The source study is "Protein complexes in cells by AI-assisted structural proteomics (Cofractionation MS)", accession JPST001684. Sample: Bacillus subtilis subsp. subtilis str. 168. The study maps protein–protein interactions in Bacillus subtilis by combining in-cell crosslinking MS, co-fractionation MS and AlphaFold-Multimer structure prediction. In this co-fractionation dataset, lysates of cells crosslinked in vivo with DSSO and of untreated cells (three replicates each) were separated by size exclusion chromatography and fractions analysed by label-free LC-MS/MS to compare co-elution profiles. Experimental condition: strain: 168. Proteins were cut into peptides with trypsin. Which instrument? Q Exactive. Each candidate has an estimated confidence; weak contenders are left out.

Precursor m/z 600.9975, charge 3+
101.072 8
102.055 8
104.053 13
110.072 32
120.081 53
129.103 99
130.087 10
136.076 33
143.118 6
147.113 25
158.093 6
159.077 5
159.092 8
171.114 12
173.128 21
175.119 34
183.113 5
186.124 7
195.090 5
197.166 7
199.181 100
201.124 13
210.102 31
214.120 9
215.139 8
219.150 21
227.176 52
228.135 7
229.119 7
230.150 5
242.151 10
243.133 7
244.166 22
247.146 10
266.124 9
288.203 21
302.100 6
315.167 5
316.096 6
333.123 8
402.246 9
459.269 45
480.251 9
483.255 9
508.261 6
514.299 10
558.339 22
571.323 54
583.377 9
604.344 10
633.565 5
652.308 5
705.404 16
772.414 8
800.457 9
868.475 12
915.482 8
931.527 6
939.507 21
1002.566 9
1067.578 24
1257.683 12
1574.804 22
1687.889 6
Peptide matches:
* ILIEAGHQAYFVGGAVR (secure)
Molecular formula: C83H129N23O22; Error: +1.3 ppm; Species: Bacillus subtilis; Observed mass: 1799.971 Da; Order not fixed by the main ion series: I3-H7, G14-V16
Ion assignments: imm. Q at 101.07, imm. E at 102.06, imm. H at 110.07, imm. F at 120.08, imm. Y at 136.08, AV-CO internal at 143.12, y1-NH3 at 158.09, AV internal at 171.11, y1 at 175.12, GH internal at 195.09, a2 at 199.18, VGG internal at 214.12, IE-CO internal at 215.14, FV-CO internal at 219.15, b2 at 227.18, GAV internal at 228.14, IE internal at 243.13, FV internal at 247.15, HQ internal at 266.12, y4 at 402.25, y5 at 459.27, y6 at 558.34, y7 at 705.40, y8 at 868.48, y9 at 939.51, y10 at 1067.58, y15 at 1574.80, y16 at 1687.89